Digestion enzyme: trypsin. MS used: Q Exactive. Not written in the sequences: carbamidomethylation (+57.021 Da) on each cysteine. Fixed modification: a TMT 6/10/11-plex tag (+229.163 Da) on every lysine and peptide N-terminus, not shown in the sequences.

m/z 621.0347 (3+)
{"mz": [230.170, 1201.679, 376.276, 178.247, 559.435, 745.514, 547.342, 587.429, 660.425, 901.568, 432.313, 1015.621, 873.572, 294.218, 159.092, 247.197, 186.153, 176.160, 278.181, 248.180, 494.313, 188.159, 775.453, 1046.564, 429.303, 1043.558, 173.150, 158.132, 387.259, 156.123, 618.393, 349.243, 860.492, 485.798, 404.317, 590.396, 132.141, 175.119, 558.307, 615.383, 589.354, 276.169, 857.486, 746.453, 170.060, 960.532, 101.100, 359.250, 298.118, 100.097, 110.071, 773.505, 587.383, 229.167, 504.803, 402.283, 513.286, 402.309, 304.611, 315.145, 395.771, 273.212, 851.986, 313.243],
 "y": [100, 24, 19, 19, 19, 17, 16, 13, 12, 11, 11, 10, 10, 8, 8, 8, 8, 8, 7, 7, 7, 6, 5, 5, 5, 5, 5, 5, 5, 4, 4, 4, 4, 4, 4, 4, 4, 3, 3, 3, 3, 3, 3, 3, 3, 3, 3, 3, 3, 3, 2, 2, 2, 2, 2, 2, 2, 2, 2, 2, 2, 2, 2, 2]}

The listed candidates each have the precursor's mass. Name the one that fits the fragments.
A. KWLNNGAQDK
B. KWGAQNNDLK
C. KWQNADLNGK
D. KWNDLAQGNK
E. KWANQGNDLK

C = KWQNADLNGK. Tally of matched b and y ions: 5 for A, 7 for B, 11 for C, 6 for D and 6 for E.

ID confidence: confident
Fragment assignments: 159.092 imm W, 230.170 tag ion, 294.218 b1 2+, 359.250 y1-NH3, 376.276 y1, 387.259 b2 2+, 547.342 y3, 559.435 a1, 587.429 b1, 660.425 y4, 745.514 a2, 773.505 b2, 775.453 y5, 873.572 a3, 901.568 b3, 960.532 y7, 1201.679 b6